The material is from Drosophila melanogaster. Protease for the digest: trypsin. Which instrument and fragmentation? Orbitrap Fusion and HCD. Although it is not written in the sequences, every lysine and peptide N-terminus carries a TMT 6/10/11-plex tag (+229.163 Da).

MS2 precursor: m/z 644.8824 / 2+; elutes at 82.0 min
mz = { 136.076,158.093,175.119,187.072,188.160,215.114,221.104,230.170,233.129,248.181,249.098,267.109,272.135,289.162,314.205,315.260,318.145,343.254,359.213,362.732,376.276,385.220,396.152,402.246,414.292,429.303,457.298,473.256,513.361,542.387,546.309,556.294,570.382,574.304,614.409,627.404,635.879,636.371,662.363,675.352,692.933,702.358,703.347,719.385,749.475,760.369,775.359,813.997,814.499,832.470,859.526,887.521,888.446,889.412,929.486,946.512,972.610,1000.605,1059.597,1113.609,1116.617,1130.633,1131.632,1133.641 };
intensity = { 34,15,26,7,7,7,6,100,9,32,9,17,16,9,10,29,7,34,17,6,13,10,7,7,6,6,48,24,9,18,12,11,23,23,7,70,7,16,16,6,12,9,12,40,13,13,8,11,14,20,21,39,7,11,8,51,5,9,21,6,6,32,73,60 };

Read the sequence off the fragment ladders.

The precursor at m/z 644.8824 with charge 2+ has a neutral mass of 1287.750 Da.

In the y series, reading runs from the C-terminus and begins at water plus a proton (19.018):
y1 175.119: +156.101 = R
y? 289.162: +114.043 = possibly N, or G + G
y? 402.246: +113.084 = L/I
y? 662.363: +260.117 = tentatively L/I + M(+15.99), or P + Y, order unknown
y? 719.385: +57.022 = G
y? 832.470: +113.085 = L/I
y? 946.512: +114.042 = N
Step from the final y ion to the whole peptide (MH+): 342.25 = L/I with the terminal +229.16

The b-ion series, read from the N-terminus, with a start of 1.007 (one proton):
b1 343.254: +342.247 = L/I with the terminal +229.16
b2 457.298: +114.044 = N
b3 570.382: +113.084 = L/I
b4 627.404: +57.022 = G
b6 887.521: +260.117 = tentatively L/I + M(+15.99), or P + Y, order unknown
b7 1000.605: +113.084 = L/I
What remains between the final b ion and the whole peptide (MH+, less water)? 270.14 = tentatively N + R, order unknown

These singly charged ions give only part of the sequence: LNLG<260.117>L<114.043>R. I and L are not distinguished.

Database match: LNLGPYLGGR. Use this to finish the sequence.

260.117 = PY (calculated 260.116)
114.043 = GG (calculated 114.043)
Total: 1287.750 Da calculated, 1287.750 Da from the precursor.

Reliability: 99%
Assigned peaks:
* 136.076 = imm(Y)
* 158.093 = y1-NH3
* 175.119 = y1
* 215.114 = y2-NH3
* 230.170 = tag ion
* 272.135 = y3-NH3
* 289.162 = y3
* 315.260 = a1
* 318.145 = int(GPY)
* 343.254 = b1
* 385.220 = y4-NH3
* 402.246 = y4
* 429.303 = a2
* 457.298 = b2
* 542.387 = a3
* 570.382 = b3
* 627.404 = b4
* 635.879 = p-H2O++
* 636.371 = p-NH3++
* 662.363 = y6
* 702.358 = y7-NH3
* 719.385 = y7
* 832.470 = y8
* 859.526 = a6
* 887.521 = b6
* 929.486 = y9-NH3
* 946.512 = y9
* 972.610 = a7
* 1000.605 = b7